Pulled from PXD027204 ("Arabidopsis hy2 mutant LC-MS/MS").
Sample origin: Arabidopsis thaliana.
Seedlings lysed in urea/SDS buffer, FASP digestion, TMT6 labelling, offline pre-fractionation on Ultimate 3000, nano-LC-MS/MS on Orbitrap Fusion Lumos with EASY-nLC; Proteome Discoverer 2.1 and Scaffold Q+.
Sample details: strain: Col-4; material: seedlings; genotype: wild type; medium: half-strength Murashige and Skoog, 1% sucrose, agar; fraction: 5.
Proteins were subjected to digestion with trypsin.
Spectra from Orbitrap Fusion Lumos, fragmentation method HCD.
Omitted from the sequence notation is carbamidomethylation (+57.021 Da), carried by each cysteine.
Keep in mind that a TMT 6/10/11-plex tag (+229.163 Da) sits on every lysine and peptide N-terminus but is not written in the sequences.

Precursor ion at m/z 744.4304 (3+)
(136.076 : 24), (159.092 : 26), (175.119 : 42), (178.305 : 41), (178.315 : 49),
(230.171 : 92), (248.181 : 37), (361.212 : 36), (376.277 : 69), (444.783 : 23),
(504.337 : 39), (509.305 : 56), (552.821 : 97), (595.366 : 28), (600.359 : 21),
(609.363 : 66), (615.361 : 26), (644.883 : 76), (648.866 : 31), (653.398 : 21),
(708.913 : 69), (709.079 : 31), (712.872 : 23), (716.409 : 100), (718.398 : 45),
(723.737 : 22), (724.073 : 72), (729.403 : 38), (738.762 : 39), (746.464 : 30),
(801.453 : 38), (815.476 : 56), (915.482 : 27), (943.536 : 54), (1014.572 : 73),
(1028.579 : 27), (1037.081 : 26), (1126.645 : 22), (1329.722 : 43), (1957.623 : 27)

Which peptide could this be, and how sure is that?
KTAEESIAQVTAANIAR (confidence 0.99)

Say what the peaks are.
{"y7": 716.409, "b6^2+": 552.821, "intact tag": 230.171, "b8^2+": 644.883, "y10": 1014.572, "b9^2+": 708.913, "b7^2+": 609.363, "y8": 815.476, "b5^2+": 509.305, "y9": 943.536, "y1": 175.119, "p-17^3+": 738.762, "y6": 615.361, "b4^2+": 444.783, "b7-18^2+": 600.359}